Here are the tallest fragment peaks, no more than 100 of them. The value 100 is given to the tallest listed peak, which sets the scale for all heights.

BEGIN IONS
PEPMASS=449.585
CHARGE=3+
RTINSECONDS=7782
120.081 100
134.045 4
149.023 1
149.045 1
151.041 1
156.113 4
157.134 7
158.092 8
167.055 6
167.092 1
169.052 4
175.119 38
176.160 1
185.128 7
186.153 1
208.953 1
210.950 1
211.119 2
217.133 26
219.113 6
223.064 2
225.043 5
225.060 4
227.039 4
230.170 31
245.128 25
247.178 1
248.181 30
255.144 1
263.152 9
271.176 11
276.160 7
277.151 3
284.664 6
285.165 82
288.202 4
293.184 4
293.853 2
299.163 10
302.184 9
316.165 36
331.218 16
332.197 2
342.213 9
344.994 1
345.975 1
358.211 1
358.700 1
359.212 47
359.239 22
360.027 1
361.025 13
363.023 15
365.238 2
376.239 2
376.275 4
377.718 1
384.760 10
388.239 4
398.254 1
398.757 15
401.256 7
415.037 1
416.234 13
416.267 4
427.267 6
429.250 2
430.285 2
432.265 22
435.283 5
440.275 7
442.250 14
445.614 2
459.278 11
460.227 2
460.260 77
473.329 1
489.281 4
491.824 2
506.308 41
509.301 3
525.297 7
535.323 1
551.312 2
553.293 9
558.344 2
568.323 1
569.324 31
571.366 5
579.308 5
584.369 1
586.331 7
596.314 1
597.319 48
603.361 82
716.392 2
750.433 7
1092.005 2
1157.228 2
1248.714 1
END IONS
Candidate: [TMT6plex]-ETHFPFAIR [near certain]
Mods: a TMT 6/10/11-plex tag on the N-terminus
Calculated mass: 1345.7346 Da
Matched intensity: 67%
Cleavages seen: 8 of 8
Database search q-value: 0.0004
Species: Homo sapiens
Precursor neutral mass: 1345.733 Da
Order taken from the database: none
Fragment assignments: imm(F) = 120.081 | int. AI-CO = 157.134 | y1-NH3 = 158.092 | y1 = 175.119 | int. AI = 185.128 | int. FP-CO = 217.133 | int. FA = 219.113 | cleaved tag = 230.170 | int. FP = 245.128 | y2-NH3 = 271.176 | y2 = 288.202 | b3^2+ = 299.163 | y5^2+ = 302.184 | int. PFA = 316.165 | a1 = 331.218 | int. FAI = 332.197 | y3-NH3 = 342.213 | b1 = 359.212 | y3 = 359.239 | int. PFAI = 429.250 | a2 = 432.265 | b2-H2O = 442.250 | b2 = 460.260 | y4-NH3 = 489.281 | y4 = 506.308 | a3 = 569.324 | b3-H2O = 579.308 | y5-NH3 = 586.331 | b3 = 597.319 | y5 = 603.361 | y6 = 750.433

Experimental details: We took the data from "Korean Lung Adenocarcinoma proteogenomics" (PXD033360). The material is from Homo sapiens. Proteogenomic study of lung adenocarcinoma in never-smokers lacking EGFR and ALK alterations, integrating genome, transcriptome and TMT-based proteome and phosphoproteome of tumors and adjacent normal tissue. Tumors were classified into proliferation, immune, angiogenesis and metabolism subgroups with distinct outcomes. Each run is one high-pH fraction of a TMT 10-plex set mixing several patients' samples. Recorded for this sample: material: lung tissue; clinical group: never-smoker lung adenocarcinoma without EGFR or ALK alteration; extract: tryptic peptides, high-pH reversed-phase fraction, global proteome; fraction: 4. Cleaved with trypsin. The measurements used Q Exactive as the mass spectrometer and HCD for fragmentation.